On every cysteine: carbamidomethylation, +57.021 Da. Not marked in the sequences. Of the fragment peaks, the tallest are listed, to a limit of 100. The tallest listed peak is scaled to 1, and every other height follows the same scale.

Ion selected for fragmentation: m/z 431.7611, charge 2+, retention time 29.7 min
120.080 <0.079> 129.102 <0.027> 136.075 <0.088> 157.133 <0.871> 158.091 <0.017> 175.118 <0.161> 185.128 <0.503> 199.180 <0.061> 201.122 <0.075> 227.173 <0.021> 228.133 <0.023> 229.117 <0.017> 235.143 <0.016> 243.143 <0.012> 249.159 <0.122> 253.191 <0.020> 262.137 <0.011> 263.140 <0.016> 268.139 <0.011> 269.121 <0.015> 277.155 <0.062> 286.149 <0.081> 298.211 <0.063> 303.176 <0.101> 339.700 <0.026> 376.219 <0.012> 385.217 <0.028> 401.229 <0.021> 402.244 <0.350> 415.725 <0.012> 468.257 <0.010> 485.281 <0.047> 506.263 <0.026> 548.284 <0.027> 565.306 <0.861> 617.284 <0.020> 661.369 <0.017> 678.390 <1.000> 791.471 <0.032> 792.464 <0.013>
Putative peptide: ALLYVQR
Match probability: 99%
Modifications: none
Molecular formula: C40H67N11O10
Error: +0.5 ppm
Share of listed intensity explained: 92%
Species: Caenorhabditis elegans
Neutral mass: 861.508 Da
Order not fixed by the main ion series: none
Annotated peaks: {"136.075": "immonium Y", "157.133": "a(2)", "158.091": "y(1)-NH3", "175.118": "y(1)", "185.128": "b(2)", "199.180": "LL-CO internal", "227.173": "LL internal", "228.133": "VQ internal", "235.143": "YV-CO internal", "249.159": "LY-CO internal", "263.140": "YV internal", "277.155": "LY internal", "286.149": "y(2)-NH3", "298.211": "b(3)", "303.176": "y(2)", "339.700": "y(5)²⁺", "376.219": "LYV internal", "385.217": "y(3)-NH3", "402.244": "y(3)", "548.284": "y(4)-NH3", "565.306": "y(4)", "661.369": "y(5)-NH3", "678.390": "y(5)", "791.471": "y(6)"}

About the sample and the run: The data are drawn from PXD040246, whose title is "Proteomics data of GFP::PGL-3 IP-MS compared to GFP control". Taxonomy: Caenorhabditis elegans. Embryo extracts incubated with GFP-Trap beads, washed, boiled in SDS buffer, SDS-PAGE and in-gel digestion; nanoLC (C18, 73-min gradient) on Orbitrap Exploris 480 with FAIMS Pro (CV -45/-65), DDA, label-free quantification. Proteins were subjected to digestion with trypsin. For these measurements the instrument was Orbitrap Exploris 480 and fragmentation was done by HCD.